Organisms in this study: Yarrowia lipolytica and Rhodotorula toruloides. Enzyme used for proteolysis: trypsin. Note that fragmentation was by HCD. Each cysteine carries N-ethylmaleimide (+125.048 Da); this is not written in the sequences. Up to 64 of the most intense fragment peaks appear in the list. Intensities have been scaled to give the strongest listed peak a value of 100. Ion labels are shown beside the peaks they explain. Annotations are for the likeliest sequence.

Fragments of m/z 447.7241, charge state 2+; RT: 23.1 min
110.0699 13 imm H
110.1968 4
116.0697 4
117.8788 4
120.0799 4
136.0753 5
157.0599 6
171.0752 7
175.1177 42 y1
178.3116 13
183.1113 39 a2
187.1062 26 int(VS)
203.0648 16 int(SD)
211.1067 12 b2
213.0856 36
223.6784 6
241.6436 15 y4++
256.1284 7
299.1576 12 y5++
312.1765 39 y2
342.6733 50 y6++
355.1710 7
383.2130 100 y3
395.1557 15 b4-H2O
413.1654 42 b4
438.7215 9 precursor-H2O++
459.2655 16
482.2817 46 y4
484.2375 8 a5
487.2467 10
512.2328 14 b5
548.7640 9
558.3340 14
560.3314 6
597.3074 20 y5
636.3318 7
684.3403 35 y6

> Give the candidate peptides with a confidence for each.
[-17.0265]-QVSDVAHR
Certainty: 0.99

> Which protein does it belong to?
D-xylose 1-dehydrogenase (NADP(+), D-xylono-1,5-lactone-forming) (RHTO0S_01e04434g, A0A061AK17, Rhodotorula toruloides), residues 31 to 38; the same sequence is also encoded elsewhere (other genes: 2).

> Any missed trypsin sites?
Count: 0.